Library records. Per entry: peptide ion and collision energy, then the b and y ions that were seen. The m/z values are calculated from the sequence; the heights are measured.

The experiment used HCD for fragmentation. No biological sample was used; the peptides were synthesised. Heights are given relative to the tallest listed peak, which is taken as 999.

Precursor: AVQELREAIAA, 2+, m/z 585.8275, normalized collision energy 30
161.092 ... 899 "y_2"
171.113 ... 340 "b_2"
274.176 ... 90 "y_3"
299.171 ... 240 "b_3"
345.213 ... 20 "y_4"
413.725 ... 240 "b_7^2"
428.214 ... 70 "b_4"
449.243 ... 420 "b_8^2"
500.775 ... 30 "y_9^2"
505.785 ... 40 "b_9^2"
541.298 ... 30 "b_5"
630.357 ... 160 "y_6"
697.399 ... 60 "b_6"
743.441 ... 160 "y_7"
826.442 ... 170 "b_7"
872.484 ... 390 "y_8"
897.479 ... 999 "b_8"
1000.542 ... 420 "y_9"
1010.563 ... 899 "b_9"
1081.600 ... 70 "b_10"

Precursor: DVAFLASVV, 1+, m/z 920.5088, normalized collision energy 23
286.140 ... 129 "b_3"
375.224 ... 16 "y_4"
433.208 ... 435 "b_4"
488.308 ... 113 "y_5"
546.292 ... 628 "b_5"
617.329 ... 999 "b_6"
635.376 ... 81 "y_6"
704.361 ... 580 "b_7"
706.413 ... 16 "y_7"
803.430 ... 274 "b_8"

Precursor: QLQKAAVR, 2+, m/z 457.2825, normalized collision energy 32
175.119 ... 999 "y_1"
345.224 ... 333 "y_3"
416.262 ... 999 "y_4"
569.341 ... 666 "b_5"
739.446 ... 666 "b_7"

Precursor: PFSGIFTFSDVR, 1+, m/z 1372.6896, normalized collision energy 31
175.119 ... 120 "y_1"
245.128 ... 20 "b_2"
274.187 ... 999 "y_2"
332.160 ... 20 "b_3"
389.182 ... 50 "b_4"
476.246 ... 20 "y_4"
502.266 ... 70 "b_5"
623.315 ... 20 "y_5"
649.334 ... 60 "b_6"
724.362 ... 30 "y_6"
750.382 ... 30 "b_7"
871.431 ... 30 "y_7"
897.451 ... 30 "b_8"
984.483 ... 20 "b_9"
1041.536 ... 20 "y_9"
1099.510 ... 80 "b_10"
1128.568 ... 20 "y_10"
1198.578 ... 30 "b_11"
1275.637 ... 20 "y_11"